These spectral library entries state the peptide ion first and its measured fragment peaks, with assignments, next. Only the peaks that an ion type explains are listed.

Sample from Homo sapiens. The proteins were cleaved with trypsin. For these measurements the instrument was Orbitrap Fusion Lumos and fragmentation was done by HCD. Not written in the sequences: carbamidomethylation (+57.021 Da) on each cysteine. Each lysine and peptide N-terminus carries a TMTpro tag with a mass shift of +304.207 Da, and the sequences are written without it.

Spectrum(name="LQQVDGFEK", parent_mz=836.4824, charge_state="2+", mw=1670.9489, MZ=[305.214, 390.304, 418.299, 451.320, 518.363, 546.358, 562.353, 580.363, 646.422, 674.416, 727.432, 745.490, 773.485, 784.453, 827.477, 827.970, 871.484, 888.511, 899.480, 945.533, 998.548, 1064.606, 1092.601, 1108.595, 1109.583, 1126.607, 1193.647, 1221.644, 1236.654, 1237.640, 1254.665], height=[25, 19, 63, 42, 5, 35, 3, 24, 7, 50, 11, 8, 34, 100, 12, 20, 4, 84, 53, 14, 31, 11, 25, 5, 10, 23, 3, 30, 8, 17, 29], ann=["intact tag", "a1", "b1", "y1", "a2", "b2", "y2-H2O", "y2", "a3", "b3", "y3", "a4", "b4", "y4", "p-H2O++", "p-NH3++", "b5-NH3", "b5", "y5", "b6", "y6", "a7", "b7", "y7-H2O", "y7-NH3", "y7", "a8", "b8", "y8-H2O", "y8-NH3", "y8"])
ID confidence: 99%

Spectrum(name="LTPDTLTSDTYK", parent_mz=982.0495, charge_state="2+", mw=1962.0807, MZ=[305.214, 390.303, 418.299, 451.320, 491.351, 519.347, 614.383, 715.430, 731.425, 832.474, 917.488, 945.556, 1018.538, 1232.667, 1248.665, 1444.749, 1545.796], height=[29, 26, 100, 54, 12, 93, 21, 49, 26, 21, 28, 16, 21, 27, 32, 92, 25], ann=["intact tag", "a1", "b1", "y1", "a2", "b2", "y2", "y3", "b4", "b5", "y5", "b6", "y6", "y8", "b9", "y10", "y11"])
ID confidence: 99%

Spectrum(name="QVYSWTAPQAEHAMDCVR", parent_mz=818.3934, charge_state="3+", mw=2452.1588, MZ=[110.071, 136.076, 159.092, 175.119, 198.124, 226.119, 274.119, 297.156, 426.199, 433.274, 434.218, 444.695, 532.342, 544.734, 549.245, 563.258, 600.253, 608.764, 634.294, 657.290, 657.792, 667.411, 680.286, 692.809, 693.310, 695.405, 751.322, 764.427, 782.437, 888.381, 950.505, 968.516, 1017.423, 1051.553, 1069.564, 1088.460, 1122.590, 1140.600, 1199.495, 1216.518, 1296.552, 1313.572, 1384.609, 1385.612, 1485.655, 1486.658], height=[9, 13, 48, 11, 5, 25, 4, 17, 9, 33, 34, 14, 44, 5, 8, 5, 7, 4, 5, 44, 48, 5, 18, 8, 10, 43, 39, 22, 59, 47, 8, 14, 25, 16, 26, 36, 19, 24, 6, 12, 9, 100, 20, 21, 13, 15], ann=["immonium H", "immonium Y", "immonium W", "y1", "internal PQ-CO", "internal PQ", "internal SW", "internal APQ", "internal PQAE", "b1", "y3", "y7++", "b2", "y9++", "y4", "internal PQAEH", "y10-NH3++", "y10++", "internal PQAEHA", "y11++", "y11++ isotope", "a3", "y5", "y12++", "y12++ isotope", "b3", "y6", "b4-H2O", "b4", "y7", "b5-H2O", "b5", "y8", "b6-H2O", "b6", "y9", "b7-H2O", "b7", "y10-NH3", "y10", "y11-NH3", "y11", "y12", "y12 isotope", "y13", "y13 isotope"])
ID confidence: 99%

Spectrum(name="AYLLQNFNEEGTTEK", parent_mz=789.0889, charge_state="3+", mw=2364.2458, MZ=[120.081, 216.098, 226.082, 234.123, 242.150, 243.109, 244.093, 262.118, 305.214, 348.257, 356.193, 373.135, 376.161, 376.252, 391.161, 451.320, 505.204, 511.320, 539.315, 562.352, 580.363, 624.404, 652.399, 663.400, 681.410, 737.488, 765.483, 782.458, 821.469, 839.479, 865.547, 893.542, 950.511, 968.522, 979.589, 990.558, 1007.584, 1079.553, 1097.564, 1126.658, 1127.658, 1154.653, 1193.597, 1194.590, 1211.606, 1268.695, 1269.697], height=[16, 3, 10, 6, 8, 10, 10, 10, 7, 3, 3, 5, 3, 21, 3, 52, 3, 4, 47, 7, 41, 8, 100, 4, 41, 4, 71, 15, 9, 40, 4, 40, 7, 15, 3, 3, 26, 5, 6, 3, 3, 10, 3, 4, 7, 4, 5], ann=["immonium F", "internal NE-CO", "internal NE-H2O", "internal NF-CO", "internal LQ", "internal QN", "internal NE", "internal NF", "intact tag", "a1", "internal LQN", "internal NEE", "internal NFN", "b1", "internal FNE", "y1", "internal NFNE", "a2", "b2", "y2-H2O", "y2", "a3", "b3", "y3-H2O", "y3", "a4", "b4", "y4", "y5-H2O", "y5", "a5", "b5", "y6-H2O", "y6", "a6", "b6-NH3", "b6", "y7-H2O", "y7", "a7", "a7 isotope", "b7", "y8-H2O", "y8-NH3", "y8", "b8", "b8 isotope"])
ID confidence: 99%